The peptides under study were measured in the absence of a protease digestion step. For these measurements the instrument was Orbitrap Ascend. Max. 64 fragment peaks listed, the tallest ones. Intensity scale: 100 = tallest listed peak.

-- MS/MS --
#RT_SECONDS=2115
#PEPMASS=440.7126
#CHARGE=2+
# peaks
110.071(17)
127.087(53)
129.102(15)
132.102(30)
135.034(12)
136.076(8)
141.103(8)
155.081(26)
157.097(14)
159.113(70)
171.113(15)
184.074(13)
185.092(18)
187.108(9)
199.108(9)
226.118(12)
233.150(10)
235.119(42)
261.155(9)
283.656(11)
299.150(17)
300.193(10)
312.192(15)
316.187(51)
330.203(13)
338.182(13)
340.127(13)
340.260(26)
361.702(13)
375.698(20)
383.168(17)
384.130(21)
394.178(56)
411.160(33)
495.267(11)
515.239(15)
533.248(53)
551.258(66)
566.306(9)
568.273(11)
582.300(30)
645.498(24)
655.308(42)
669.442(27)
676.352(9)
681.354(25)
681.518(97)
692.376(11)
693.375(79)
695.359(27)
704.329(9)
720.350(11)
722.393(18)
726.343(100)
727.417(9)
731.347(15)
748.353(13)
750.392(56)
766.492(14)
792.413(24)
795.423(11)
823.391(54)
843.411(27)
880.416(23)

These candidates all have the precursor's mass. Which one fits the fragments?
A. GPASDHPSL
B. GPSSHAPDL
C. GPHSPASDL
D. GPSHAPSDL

A
b and y ions matched to peaks: 8 for A, 4 for B, 4 for C and 4 for D.

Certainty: confident
Peak labels: 726.343: y7, 823.391: y8, 127.087: a2, 316.187: y3, 655.308: y6, 411.160: int. ASDH, 132.102: y1, 155.081: b2, 880.416: parent, 110.071: Imm-H, 340.127: int. SDH, 226.118: b3, 568.273: y5